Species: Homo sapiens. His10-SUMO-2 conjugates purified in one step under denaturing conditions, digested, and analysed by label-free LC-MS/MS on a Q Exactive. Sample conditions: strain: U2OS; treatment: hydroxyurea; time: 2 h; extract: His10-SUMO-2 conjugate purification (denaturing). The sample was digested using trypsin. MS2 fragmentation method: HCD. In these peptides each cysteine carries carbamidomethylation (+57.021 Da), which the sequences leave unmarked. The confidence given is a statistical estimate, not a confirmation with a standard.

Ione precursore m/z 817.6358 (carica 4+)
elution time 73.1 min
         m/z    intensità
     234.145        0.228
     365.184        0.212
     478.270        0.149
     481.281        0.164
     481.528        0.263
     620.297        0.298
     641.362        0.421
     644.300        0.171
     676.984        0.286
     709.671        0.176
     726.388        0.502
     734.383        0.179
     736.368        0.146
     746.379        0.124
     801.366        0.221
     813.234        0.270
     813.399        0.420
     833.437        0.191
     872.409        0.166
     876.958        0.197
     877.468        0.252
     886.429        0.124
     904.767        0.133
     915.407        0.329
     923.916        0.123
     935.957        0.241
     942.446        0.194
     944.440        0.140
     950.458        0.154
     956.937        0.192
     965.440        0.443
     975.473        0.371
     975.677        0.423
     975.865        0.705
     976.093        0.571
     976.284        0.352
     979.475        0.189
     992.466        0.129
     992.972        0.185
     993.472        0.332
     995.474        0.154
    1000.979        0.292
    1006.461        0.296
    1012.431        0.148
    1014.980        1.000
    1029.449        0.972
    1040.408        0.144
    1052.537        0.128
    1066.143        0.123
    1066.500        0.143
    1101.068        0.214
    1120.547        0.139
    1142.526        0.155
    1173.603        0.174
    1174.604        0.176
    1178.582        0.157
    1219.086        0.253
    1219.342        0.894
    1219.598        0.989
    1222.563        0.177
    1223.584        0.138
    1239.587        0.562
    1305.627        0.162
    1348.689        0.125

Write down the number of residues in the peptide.
A total of 27 residues.

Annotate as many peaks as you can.
234.145 = y2, 365.184 = y3, 478.270 = y4, 801.366 = y6, 915.407 = y7, 1029.449 = y8, 1142.526 = y9, 1239.587 = y10, 620.297 = y10²⁺, 1066.500 = y17²⁺, 942.446 = y23³⁺, 975.473 = y24³⁺, 872.409 = b15²⁺, 965.440 = b16²⁺, 1014.980 = b17²⁺, 676.984 = b17³⁺, 1012.431 = y8-NH3, 1222.563 = y10-NH3, 993.472 = y16-H2O²⁺, 956.937 = b16-NH3²⁺, 1006.461 = b17-NH3²⁺

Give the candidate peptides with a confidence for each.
{"[Carbamyl]-DGQVDARFFGQHDRAWVPINNCYLMSK": "99%"}

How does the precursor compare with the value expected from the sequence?
The error is +0.1 ppm, given a calculated m/z of 817.6357.

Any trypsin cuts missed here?
Count: 2. Location: after R7 and R14.

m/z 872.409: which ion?
The peak at m/z 872.409 is b15²⁺: the first 15 residues (DGQVDARFFGQHDRA), charge 2+.

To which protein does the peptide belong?
MYND-type zinc finger-containing chromatin reader ZMYND8 (ZMYND8, Q9ULU4), residues 300 to 326.